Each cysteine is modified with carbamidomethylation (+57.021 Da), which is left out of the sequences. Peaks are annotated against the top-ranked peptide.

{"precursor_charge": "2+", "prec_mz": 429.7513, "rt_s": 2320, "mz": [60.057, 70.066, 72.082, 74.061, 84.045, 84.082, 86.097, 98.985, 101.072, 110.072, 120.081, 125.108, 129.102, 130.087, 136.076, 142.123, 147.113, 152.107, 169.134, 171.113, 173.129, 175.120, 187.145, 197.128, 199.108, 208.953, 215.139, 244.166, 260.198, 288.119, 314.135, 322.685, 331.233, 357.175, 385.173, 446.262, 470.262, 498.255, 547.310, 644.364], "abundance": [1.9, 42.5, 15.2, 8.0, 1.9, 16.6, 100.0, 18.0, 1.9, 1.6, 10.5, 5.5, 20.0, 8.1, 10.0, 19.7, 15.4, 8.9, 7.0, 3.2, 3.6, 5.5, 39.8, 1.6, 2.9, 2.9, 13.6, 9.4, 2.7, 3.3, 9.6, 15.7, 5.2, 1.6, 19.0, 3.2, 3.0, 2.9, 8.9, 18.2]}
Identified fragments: [(86.097, "immonium L/I"), (70.066, "immonium P"), (187.145, "a2+"), (129.102, "y1-H2O+"), (385.173, "internal-PTDA"), (644.364, "y6+"), (84.082, "immonium K-NH3"), (322.685, "y6++"), (147.113, "y1+"), (215.139, "b2+"), (314.135, "internal-PTD"), (547.310, "y5+"), (130.087, "y1-NH3+"), (74.061, "immonium T"), (331.233, "y3+"), (288.119, "internal-TDA"), (171.113, "internal-TP-CO"), (446.262, "y4+"), (498.255, "internal-PTDAL"), (199.108, "internal-TP"), (260.198, "y2+"), (197.128, "b2-H2O+")]
Possible sequences:
#1 LTPTDALK (99%)
Modified residues: none
Formula: C38H67N9O13
Precursor mass error: +2.6 ppm
Intensity explained: 74%
Bonds covered: 6 of 7
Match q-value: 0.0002
Observed mass: 857.488 Da
Residues whose order the peaks leave open: L1-T2

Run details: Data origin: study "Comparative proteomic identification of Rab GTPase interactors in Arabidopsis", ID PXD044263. The origin of the sample is Arabidopsis thaliana. The sample: strain: Col-0; material: roots; treatment: naphthyl acetic acid; dose: 5 µM; time: 3 days after treatment (17 days growth); medium: 0.3x Murashige and Skoog, 1% sucrose, liquid; extract: anti-GFP co-immunoprecipitation of crosslinked microsomes. Proteins were subjected to digestion with trypsin. Spectra from Q Exactive.